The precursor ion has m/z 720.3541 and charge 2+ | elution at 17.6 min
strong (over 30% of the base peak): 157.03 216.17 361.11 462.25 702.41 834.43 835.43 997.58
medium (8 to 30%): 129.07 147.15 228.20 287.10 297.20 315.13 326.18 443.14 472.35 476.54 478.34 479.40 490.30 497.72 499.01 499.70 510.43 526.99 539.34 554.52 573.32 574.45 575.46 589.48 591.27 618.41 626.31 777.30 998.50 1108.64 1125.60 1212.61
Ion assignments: 997.58 y9, 834.43 y8, 702.41 b8-H2O or y6-H2O, 157.03 b2, 835.43 y8 isotope, 361.11 y3, 462.25 y4, 998.50 y9 isotope, 129.07 a2 or y1-H2O, 591.27 y5, 228.20 b3, 1125.60 y10, 1212.61 y11, 777.30 y7, 443.14 b5, 147.15 y1, 315.13 b4, 297.20 b4-H2O, 573.32 y5-H2O, 287.10 a4
ID: VGASQYGGEETTIK [very strong, 99%]
Modifications: none
Elemental formula: C61H98N16O24
Monoisotopic mass: 1438.6940 Da
Precursor error: -0.2 ppm
Share of listed intensity explained: 64%
Backbone bonds with an ion: 10 of 13
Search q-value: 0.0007
From protein: NADPH-dependent FMN reductase (Ccel_0549, B8I6N9)
Residues: 122-135
Termini: one end was not made by the enzyme
Order not shown by the fragments: V1-G2, G8-E9, T12-I13

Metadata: Cell pellets lysed in SDS/DTT buffer at 60 °C, TCA/acetone precipitation, filter-aided sample preparation with Trypsin/LysC digestion; 2D-LC-MS/MS, label-free, on an Orbitrap instrument. Recorded for this sample: organism: Ruminiclostridium cellulolyticum + Desulfovibrio vulgaris + Methanospirillum hungatei + Methanosaeta concilii; strain: H10 + Hildenborough + JF-1 + GP6; material: cells (quad-culture cell pellet); medium: modified VM medium with 10 g/L cellulose. The digest was prepared with trypsin. The spectra come from LTQ Orbitrap Elite, and fragmentation was by HCD. Fragment m/z values are accurate only to about 0.5.